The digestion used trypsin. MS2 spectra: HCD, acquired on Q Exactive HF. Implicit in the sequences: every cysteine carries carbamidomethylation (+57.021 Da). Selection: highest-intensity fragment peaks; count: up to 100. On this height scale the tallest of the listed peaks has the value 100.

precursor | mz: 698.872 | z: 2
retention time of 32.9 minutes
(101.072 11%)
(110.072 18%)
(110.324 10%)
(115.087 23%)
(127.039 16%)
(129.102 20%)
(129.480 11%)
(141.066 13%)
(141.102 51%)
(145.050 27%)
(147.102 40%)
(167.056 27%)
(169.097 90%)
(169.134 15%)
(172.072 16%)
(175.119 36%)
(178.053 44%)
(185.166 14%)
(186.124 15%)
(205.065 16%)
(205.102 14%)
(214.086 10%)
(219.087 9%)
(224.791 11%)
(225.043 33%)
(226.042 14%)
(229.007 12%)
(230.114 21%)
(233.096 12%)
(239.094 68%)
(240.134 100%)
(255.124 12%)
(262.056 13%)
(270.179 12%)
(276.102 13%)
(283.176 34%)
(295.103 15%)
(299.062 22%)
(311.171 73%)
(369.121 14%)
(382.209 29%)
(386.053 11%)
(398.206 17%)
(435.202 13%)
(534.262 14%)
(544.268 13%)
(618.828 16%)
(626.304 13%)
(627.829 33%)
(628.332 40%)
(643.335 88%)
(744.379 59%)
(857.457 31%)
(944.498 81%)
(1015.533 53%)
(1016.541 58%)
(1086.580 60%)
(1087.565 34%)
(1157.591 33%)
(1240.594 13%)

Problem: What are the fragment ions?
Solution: 175.12 (y1+), 643.34 (y5+), 744.38 (y6+), 857.46 (y7+), 944.50 (y8+), 1015.53 (y9+), 1086.58 (y10+), 1157.59 (y11+), 627.83 (y12++), 240.13 (b3+), 311.17 (b4+), 382.21 (b5+), 626.30 (y5-NH3+), 618.83 (y12-H2O++), 115.09 (a2+), 283.18 (a4+), 141.10 (int(AP-CO)), 169.10 (int(AP)), 230.11 (int(AAS)), 398.21 (int(PAAAS)), 110.07 (imm(H)), 628.33 (y12++ isotope), 1016.54 (y9+ isotope)

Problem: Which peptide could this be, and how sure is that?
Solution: AAPAAASLTPAHYR, high, 99%

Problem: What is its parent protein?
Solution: Uncharacterized protein (CHLRE_01g001100v5, A0A2K3E4N7), residues 385 to 398.

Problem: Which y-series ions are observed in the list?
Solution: y1, y5, y6, y7, y8, y9, y10, y11 and y12.